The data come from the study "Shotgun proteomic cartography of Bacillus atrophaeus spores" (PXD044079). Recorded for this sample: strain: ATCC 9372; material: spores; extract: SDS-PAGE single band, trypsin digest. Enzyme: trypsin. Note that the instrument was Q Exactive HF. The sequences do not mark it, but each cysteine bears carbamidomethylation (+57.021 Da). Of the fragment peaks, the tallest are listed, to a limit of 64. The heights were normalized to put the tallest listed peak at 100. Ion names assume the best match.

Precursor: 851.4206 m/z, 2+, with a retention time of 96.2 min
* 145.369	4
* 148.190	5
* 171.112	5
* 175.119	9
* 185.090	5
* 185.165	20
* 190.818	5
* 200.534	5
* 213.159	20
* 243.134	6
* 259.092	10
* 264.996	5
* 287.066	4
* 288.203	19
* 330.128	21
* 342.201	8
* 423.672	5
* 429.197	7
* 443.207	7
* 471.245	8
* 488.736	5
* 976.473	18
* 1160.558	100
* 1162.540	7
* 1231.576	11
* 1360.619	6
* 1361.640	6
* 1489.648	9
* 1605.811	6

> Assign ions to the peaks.
y(1) 175.119
internal PS 185.090
a(2) 185.165
b(2) 213.159
internal IE 243.134
internal EE 259.092
y(2) 288.203
internal EEA 330.128
b(3) 342.201
b(4) 471.245
y(8)^2 488.736
y(8) 976.473
y(10) 1160.558

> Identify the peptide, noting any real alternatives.
  VIEEAPSPFVDDDLR | 99%

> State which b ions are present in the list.
b2, b3 and b4.